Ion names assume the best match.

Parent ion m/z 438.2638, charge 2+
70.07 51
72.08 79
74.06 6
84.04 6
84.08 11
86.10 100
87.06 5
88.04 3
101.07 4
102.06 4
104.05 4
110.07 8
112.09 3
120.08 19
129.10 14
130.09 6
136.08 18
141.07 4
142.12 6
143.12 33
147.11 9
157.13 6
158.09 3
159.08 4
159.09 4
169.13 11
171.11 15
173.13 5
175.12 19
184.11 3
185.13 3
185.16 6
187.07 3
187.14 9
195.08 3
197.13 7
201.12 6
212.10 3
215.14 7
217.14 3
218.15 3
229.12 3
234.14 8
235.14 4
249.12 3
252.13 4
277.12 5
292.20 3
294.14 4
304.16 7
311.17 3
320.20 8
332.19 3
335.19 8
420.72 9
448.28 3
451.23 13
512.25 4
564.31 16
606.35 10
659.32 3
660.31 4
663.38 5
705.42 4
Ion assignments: 72.08 immonium V, 74.06 immonium T, 84.08 immonium K-NH3, 86.10 immonium L/I, 129.10 y1-H2O, 130.09 y1-NH3, 141.07 internal SA-H2O, 143.12 a2, 147.11 y1, 157.13 internal AI-CO, 159.08 internal SA, 171.11 b2, 185.13 internal AI, 187.14 internal IT-CO, 197.13 internal IT-H2O, 215.14 internal IT, 234.14 y2, 335.19 y3, 448.28 y4, 606.35 y6, 705.42 y7
Possible sequences:
1) GLVSAITSK	secure, 99%
Theoretical neutral mass: 874.5124 Da; Mass error: +0.8 ppm; Share of listed intensity explained: 53%; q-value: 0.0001; Source protein: aspartate kinase (PANT1444_LOCUS13480, A0A7S0EUU4); Location: 96-104; Stretches of unproven order: G1-L2, S4-A5

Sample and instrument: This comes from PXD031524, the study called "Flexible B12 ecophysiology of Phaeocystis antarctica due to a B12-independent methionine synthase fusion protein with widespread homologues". Sample species: Phaeocystis antarctica. Proteolysis was carried out with trypsin. Instrument = Q Exactive.